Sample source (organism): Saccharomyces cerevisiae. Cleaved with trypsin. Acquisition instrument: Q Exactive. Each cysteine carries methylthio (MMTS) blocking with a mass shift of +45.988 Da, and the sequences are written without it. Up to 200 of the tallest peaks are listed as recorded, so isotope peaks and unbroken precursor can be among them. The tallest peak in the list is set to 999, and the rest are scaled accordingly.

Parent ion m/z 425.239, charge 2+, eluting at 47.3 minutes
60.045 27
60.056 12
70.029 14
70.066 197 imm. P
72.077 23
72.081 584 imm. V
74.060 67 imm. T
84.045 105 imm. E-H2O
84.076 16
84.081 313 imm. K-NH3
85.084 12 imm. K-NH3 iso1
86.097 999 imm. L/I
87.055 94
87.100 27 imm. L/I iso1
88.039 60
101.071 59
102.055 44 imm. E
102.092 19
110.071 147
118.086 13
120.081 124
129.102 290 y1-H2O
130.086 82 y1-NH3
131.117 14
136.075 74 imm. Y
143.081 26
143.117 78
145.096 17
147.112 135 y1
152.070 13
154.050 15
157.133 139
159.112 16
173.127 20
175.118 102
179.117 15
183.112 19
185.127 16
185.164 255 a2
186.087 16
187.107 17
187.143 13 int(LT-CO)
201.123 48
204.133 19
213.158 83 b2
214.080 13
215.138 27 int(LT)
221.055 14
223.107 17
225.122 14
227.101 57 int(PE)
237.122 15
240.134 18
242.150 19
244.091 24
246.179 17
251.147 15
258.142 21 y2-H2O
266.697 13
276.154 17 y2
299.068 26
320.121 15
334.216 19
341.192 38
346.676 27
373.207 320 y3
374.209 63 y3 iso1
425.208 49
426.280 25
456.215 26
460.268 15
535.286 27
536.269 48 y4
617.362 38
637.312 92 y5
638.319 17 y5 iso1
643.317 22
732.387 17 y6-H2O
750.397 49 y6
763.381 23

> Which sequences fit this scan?
1. VLTYPEK, 99%

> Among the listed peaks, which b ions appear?
b2.

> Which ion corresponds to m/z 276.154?
The peak at m/z 276.154 is assigned to y2, which represents the last 2 residues (EK), charge 1+.